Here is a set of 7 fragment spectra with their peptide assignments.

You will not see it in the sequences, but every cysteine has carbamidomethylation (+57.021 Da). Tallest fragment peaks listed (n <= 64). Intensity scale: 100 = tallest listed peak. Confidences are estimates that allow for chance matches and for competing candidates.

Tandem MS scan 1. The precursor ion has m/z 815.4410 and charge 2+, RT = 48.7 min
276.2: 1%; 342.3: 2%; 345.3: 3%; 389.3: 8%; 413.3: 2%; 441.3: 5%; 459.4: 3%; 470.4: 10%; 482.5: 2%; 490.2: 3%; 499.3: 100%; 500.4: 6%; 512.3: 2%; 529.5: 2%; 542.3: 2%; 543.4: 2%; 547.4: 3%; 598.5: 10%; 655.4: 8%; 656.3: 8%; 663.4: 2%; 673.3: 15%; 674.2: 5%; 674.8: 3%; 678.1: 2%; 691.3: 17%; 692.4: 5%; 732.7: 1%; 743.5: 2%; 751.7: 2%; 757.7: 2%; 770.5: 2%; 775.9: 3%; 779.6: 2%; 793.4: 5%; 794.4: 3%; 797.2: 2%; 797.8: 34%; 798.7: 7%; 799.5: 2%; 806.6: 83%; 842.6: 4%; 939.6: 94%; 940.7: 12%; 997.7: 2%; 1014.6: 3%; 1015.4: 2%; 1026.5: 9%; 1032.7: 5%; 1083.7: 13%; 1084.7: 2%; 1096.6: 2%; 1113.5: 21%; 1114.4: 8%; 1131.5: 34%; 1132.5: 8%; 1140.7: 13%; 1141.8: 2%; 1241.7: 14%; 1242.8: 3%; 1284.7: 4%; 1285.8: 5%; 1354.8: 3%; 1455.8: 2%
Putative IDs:
#1 QFITGGSPPFVPNLR	99%
Order not fixed by the main ion series: Q1-F2, P9-F10, P12-L14
Annotated peaks: [(499.3, "y4"), (939.6, "y8"), (806.6, "p-H2O++"), (1131.5, "b11"), (1113.5, "b11-H2O"), (691.3, "b7"), (673.3, "b7-H2O"), (1241.7, "y12"), (1083.7, "y10"), (1140.7, "y11"), (940.7, "y8 M+1"), (598.5, "y5"), (470.4, "y8++"), (1026.5, "y9"), (1114.4, "b11-H2O M+1"), (389.3, "b3"), (1132.5, "b11 M+1"), (500.4, "y4 M+1"), (692.4, "b7 M+1"), (1032.7, "b10"), (842.6, "y7"), (1354.8, "y13"), (1014.6, "b10-H2O"), (490.2, "b4"), (1242.8, "y12 M+1"), (547.4, "b5"), (678.1, "y13++"), (1141.8, "y11 M+1"), (770.5, "b8-H2O"), (1455.8, "b14"), (1084.7, "y10 M+1"), (542.3, "y10++"), (276.2, "b2")]

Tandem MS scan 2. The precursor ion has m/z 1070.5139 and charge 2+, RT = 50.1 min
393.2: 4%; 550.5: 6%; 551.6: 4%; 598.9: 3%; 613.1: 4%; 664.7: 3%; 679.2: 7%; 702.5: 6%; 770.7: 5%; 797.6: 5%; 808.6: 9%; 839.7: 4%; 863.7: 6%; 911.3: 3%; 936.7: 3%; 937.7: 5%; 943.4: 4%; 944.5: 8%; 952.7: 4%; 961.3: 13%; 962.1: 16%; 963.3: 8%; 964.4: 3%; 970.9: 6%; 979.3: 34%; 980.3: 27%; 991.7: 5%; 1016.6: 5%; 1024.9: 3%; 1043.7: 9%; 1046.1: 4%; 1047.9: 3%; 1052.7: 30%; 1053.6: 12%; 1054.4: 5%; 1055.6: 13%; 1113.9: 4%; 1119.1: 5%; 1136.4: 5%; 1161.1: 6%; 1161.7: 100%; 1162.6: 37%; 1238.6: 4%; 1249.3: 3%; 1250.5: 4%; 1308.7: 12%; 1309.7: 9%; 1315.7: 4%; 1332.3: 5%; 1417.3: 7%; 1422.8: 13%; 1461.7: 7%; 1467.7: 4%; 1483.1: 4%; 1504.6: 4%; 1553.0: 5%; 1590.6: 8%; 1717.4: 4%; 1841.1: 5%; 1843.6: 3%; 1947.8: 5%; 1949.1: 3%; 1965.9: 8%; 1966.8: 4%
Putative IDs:
#1 SLVDSSENFPQGAEEYLVR	99%
Order not fixed by the main ion series: S1-D4, S5-E7, P10-Q11, G12-A13, Y16-V18
Annotated peaks: [(1161.7, "y10"), (1162.6, "y10 M+1"), (979.3, "b9"), (961.3, "b9-H2O"), (1422.8, "y12"), (1308.7, "y11"), (1309.7, "y11 M+1"), (808.6, "y6"), (1590.6, "b15"), (1965.9, "b18"), (679.2, "y5"), (1461.7, "b14"), (550.5, "y4"), (863.7, "y15++"), (1947.8, "b18-H2O"), (1315.7, "b13-NH3"), (1966.8, "b18 M+1"), (936.7, "y8"), (1949.1, "b18-NH3")]

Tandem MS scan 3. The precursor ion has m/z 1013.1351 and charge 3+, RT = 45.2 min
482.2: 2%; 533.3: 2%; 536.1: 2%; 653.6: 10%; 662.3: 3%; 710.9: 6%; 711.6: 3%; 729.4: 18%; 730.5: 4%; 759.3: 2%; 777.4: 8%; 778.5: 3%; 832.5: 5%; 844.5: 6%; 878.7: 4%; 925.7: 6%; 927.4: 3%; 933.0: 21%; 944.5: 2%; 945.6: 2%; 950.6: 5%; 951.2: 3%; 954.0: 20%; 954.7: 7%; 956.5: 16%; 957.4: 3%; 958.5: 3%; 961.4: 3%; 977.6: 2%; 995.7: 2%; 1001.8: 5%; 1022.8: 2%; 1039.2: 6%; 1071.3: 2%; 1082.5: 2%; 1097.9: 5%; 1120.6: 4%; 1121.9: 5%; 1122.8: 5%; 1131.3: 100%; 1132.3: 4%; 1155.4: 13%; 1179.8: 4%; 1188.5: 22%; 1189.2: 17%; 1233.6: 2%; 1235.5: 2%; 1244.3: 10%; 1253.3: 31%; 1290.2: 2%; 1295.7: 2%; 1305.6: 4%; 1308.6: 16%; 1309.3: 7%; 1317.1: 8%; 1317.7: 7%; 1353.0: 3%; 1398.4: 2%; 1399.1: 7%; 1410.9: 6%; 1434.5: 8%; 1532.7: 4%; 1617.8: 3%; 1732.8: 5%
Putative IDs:
#1 GIAYQEDPSGLGGENEDGKYIDPLADDAK	99%
Order not fixed by the main ion series: G1-I2, G10-L11, G13-E14, N15-E16, G18-K19, Y20-I21, P23-K29
Annotated peaks: [(1131.3, "y22++"), (1253.3, "y24++"), (1188.5, "b12 or y23++"), (933.0, "y26+++"), (954.0, "y18++"), (729.4, "y7"), (956.5, "y27+++"), (1155.4, "b22++"), (1244.3, "y24-H2O++"), (653.6, "y12++"), (1317.1, "y25++"), (1434.5, "y27++"), (777.4, "b7"), (710.9, "y13++"), (844.5, "y8"), (925.7, "y17++"), (1039.2, "y20++"), (832.5, "y15++"), (1732.8, "b17"), (1305.6, "y12"), (1532.7, "y14-NH3"), (730.5, "y7 M+1"), (1120.6, "y10"), (662.3, "b6"), (1617.8, "b16"), (961.4, "b9"), (778.5, "b7 M+1"), (1082.5, "y21++"), (533.3, "b5")]

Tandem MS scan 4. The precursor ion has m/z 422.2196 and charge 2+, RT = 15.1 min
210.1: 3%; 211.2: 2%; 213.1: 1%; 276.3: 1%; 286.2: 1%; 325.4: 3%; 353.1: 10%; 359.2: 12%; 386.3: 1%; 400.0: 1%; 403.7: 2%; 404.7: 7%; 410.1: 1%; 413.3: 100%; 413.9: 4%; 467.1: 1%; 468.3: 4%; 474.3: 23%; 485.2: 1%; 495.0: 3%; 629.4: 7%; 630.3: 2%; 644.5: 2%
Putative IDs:
#1 QAGIDPSR	90%
Taxon: Verticillium longisporum | Order not fixed by the main ion series: Q1-A2, G3-I4, P6-R8
Annotated peaks: [(413.3, "p-H2O++"), (474.3, "y4"), (359.2, "y3"), (353.1, "b4-NH3"), (468.3, "b5-NH3"), (644.5, "y6")]

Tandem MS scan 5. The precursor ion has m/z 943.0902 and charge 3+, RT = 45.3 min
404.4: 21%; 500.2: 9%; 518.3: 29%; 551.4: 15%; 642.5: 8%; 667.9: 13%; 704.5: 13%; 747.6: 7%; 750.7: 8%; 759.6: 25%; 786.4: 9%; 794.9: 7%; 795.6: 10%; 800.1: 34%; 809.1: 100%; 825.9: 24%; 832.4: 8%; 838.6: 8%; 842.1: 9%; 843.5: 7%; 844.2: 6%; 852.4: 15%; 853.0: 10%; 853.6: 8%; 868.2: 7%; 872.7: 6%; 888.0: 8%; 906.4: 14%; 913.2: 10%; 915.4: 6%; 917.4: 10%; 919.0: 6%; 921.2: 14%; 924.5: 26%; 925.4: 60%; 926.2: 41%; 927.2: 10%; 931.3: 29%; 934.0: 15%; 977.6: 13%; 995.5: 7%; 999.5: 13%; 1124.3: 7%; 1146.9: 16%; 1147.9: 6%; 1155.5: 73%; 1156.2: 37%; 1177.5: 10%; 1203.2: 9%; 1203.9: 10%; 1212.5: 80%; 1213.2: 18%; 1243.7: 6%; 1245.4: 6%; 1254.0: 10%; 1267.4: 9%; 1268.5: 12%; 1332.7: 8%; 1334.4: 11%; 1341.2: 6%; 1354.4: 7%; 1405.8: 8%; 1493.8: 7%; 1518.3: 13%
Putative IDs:
#1 M[Oxidation]SSPVPYGAASLDNSPLEADGSNFPCK	90%
Taxon: Verticillium longisporum | Order not fixed by the main ion series: M1-S3, P4-V5, P6-A10, S11-L12, D13-S15, P16-L17, G21-N23, P25-K27
Annotated peaks: [(809.1, "y7"), (1212.5, "b24++"), (1155.5, "y22++"), (518.3, "b5"), (924.5, "y8"), (759.6, "y14-H2O++"), (825.9, "y15++"), (404.4, "y3"), (551.4, "y4"), (852.4, "b17++"), (906.4, "b9 or y8-H2O"), (977.6, "b10"), (667.9, "y12++"), (1334.4, "y12"), (1177.5, "b12"), (1254.0, "y24++"), (1203.9, "b24-H2O++"), (500.2, "b5-H2O"), (747.6, "b15++"), (843.5, "b17-H2O++"), (995.5, "y9"), (1493.8, "b15")]

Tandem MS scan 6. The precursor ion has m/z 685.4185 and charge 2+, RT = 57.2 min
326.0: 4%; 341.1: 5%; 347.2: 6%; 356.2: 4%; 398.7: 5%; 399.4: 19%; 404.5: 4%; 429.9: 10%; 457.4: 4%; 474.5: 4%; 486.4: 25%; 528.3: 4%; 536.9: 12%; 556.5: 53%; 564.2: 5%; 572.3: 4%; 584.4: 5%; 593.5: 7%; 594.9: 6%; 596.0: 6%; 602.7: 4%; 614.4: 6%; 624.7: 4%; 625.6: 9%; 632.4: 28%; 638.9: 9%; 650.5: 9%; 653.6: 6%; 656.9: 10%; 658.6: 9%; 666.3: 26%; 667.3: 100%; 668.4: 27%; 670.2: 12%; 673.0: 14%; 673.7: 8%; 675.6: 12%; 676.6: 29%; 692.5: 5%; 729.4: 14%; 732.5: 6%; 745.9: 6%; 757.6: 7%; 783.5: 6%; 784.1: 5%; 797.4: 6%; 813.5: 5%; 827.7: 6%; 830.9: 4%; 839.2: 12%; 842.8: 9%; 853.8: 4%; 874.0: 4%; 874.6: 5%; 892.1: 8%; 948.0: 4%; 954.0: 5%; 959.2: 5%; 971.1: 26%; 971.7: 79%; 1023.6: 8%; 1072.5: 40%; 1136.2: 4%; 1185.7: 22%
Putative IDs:
#1 LAITPELTALLSK	99%
Order not fixed by the main ion series: L1-A2, E6-L7, A9-L10, L11-K13
Annotated peaks: [(971.7, "y9"), (1072.5, "y10"), (676.6, "p-H2O++"), (632.4, "y6"), (486.4, "y9++"), (1185.7, "y11"), (399.4, "b4"), (839.2, "b8"), (536.9, "y10++"), (1023.6, "b10"), (593.5, "y11++"), (614.4, "y6-H2O"), (347.2, "y3"), (874.6, "y8")]

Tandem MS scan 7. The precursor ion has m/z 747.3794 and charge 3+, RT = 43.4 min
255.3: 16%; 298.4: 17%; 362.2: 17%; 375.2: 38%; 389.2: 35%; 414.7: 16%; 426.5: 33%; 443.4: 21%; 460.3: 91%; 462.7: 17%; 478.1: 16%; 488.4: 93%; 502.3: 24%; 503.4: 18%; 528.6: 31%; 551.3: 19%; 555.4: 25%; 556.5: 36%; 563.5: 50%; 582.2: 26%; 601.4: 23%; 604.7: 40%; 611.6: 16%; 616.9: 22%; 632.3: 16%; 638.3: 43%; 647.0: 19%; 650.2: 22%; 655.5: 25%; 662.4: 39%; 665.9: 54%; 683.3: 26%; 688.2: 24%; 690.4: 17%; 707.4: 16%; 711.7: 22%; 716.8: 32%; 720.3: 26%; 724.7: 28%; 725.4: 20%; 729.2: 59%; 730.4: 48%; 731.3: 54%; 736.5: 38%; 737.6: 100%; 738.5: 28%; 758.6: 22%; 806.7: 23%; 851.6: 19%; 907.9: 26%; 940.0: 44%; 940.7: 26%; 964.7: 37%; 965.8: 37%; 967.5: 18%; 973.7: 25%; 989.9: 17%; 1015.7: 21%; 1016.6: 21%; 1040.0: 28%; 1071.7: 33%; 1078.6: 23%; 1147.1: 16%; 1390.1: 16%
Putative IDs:
#1 IAKPEDTPYFINNEFVQSK	90%
Order not fixed by the main ion series: I1-K3, P4-F10, E14-V16, Q17-K19
Annotated peaks: [(737.6, "y6"), (940.0, "b16++"), (638.3, "b11++"), (964.7, "y16++"), (426.5, "y7++ or b8++"), (738.5, "y6 M+1"), (582.2, "b10++"), (720.3, "y6-NH3"), (1078.6, "y9"), (443.4, "y4-H2O"), (851.6, "y14++ or y7"), (362.2, "y3")]

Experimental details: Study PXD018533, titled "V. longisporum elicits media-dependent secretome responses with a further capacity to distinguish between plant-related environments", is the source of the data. This sample is of Verticillium longisporum origin. Sample conditions: strain: Vl43; material: culture supernatant (exoproteome); medium: simulated xylem medium; time: 4 days in test medium after 4 days pre-culture. The proteins had been digested by trypsin. Acquired on LTQ Orbitrap Velos with CID. Fragment tolerance: 0.5 m/z.